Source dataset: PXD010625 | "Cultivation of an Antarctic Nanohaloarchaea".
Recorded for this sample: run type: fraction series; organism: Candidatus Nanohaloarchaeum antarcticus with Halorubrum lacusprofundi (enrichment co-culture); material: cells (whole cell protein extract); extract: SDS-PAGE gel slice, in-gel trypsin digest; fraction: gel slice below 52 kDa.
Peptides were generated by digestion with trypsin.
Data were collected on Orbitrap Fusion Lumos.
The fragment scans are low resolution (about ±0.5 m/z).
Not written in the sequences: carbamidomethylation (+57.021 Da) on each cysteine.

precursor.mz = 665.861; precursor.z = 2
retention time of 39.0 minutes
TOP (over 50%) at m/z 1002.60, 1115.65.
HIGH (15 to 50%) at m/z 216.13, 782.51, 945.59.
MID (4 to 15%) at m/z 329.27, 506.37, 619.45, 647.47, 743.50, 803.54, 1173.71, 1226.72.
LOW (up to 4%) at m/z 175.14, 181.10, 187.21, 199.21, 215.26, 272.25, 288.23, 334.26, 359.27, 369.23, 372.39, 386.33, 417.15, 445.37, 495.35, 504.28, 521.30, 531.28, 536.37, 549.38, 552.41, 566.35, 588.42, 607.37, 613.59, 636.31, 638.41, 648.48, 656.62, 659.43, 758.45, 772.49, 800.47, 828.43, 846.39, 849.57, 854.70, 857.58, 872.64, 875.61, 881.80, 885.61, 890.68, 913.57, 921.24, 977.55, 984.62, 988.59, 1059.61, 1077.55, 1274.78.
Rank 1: SQLGYYLFAIR (0.99)
Formula: C64H95N15O16 | Intensity explained: 72% | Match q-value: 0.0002 | Stretches of unproven order: S1-Q2
Peaks accounted for:
175.14: y1
288.23: y2
359.27: y3
506.37: y4
619.45: y5
782.51: y6
945.59: y7
1002.60: y8
1115.65: y9
216.13: b2
329.27: b3
386.33: b4
549.38: b5
1226.72: y10-NH3
199.21: b2-NH3
369.23: b4-NH3
531.28: b5-H2O
521.30: a5